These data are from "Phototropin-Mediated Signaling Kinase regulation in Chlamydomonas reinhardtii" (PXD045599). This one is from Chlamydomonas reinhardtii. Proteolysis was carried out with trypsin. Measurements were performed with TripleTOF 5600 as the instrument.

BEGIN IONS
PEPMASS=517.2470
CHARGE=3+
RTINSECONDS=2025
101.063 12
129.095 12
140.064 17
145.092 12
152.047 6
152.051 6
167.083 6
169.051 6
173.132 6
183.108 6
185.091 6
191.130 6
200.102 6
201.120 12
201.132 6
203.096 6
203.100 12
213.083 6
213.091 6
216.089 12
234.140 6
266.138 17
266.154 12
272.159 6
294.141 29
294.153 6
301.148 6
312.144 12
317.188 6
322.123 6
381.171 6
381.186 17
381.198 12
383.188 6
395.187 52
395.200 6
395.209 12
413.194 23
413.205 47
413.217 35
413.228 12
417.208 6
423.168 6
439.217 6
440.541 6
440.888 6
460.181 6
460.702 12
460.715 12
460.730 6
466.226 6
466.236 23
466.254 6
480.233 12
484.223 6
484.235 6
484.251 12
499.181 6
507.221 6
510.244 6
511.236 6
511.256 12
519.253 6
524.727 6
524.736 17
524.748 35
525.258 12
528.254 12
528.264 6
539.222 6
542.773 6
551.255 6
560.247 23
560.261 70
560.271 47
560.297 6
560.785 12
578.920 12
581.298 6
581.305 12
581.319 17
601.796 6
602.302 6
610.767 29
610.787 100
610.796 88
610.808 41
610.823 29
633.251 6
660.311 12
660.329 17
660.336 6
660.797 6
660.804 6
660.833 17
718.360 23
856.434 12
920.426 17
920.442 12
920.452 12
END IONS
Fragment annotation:
  381.19 y3+
  581.30 y5+
  718.36 y6+
  920.43 y8+
  460.72 y8++
  524.74 y9++
  560.26 y10++
  610.79 y11++
  660.31 y12++
  528.26 y10-CH4SO++
  551.26 y10-H2O++
  213.09 b2-H2O+
  413.21 b4-H2O+
  484.24 b5-H2O+
  203.10 a2+
  511.24 prec-H2O+++
Plausible peptides:
  ETVTAQSDHTVM[Oxidation]SK [confident, 99%]
Mods: oxidation on M12; Molecular formula: C62H104N18O26S; Calculated mass: 1548.7090 Da; Error: +6.6 ppm; Explained intensity: 25%; Cleavages seen: 8 of 13; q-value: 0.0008; Protein match: Elongation factor Tu, chloroplastic (CHLRE_12g516200v5, A8JHX9)